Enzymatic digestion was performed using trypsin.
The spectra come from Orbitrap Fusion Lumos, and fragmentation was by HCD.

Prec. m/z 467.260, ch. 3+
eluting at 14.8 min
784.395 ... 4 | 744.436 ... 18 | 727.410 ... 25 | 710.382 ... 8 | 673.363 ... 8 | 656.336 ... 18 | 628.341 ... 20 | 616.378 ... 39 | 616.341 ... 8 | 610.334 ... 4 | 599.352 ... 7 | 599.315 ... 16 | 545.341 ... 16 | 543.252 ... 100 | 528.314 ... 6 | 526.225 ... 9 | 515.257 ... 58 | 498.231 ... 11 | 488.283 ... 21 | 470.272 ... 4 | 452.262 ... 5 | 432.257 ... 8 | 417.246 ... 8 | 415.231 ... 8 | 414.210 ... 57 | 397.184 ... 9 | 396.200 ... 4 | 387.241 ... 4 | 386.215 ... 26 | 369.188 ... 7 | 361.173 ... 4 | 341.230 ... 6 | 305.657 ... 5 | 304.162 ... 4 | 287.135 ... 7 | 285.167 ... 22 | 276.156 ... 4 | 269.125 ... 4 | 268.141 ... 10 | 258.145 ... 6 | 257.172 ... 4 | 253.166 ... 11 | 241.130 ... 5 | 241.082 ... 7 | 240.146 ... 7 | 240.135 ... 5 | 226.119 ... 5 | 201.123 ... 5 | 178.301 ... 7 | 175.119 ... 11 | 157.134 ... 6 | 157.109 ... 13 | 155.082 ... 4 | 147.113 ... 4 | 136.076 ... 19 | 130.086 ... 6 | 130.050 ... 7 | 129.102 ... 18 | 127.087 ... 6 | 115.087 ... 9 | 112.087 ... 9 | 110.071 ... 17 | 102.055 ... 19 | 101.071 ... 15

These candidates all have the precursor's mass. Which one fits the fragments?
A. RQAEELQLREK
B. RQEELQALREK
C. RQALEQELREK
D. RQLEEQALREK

B

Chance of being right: 0.99
Fragment annotation:
* 543.252 = b(4)
* 515.257 = a(4)
* 414.210 = b(3)
* 616.378 = y(5)
* 386.215 = a(3)
* 727.410 = y(6)-NH3
* 285.167 = b(2)
* 628.341 = a(5)
* 102.055 = imm(E)
* 744.436 = y(6)
* 129.102 = y(1)-H2O
* 656.336 = b(5)
* 545.341 = y(4)
* 101.071 = imm(Q)
* 268.141 = b(2)-NH3
* 397.184 = b(3)-NH3
* 526.225 = b(4)-NH3
* 112.087 = imm(R-NH3)
* 415.231 = y(3)-NH3
* 432.257 = y(3)
* 599.352 = y(5)-NH3
* 258.145 = y(2)-H2O
* 528.314 = y(4)-NH3
* 130.086 = y(1)-NH3
* 341.230 = int. ALR
* 147.113 = y(1)
* 470.272 = int. ALRE
* 396.200 = b(3)-H2O
* 257.172 = a(2)
* 784.395 = b(6)
* 276.156 = y(2)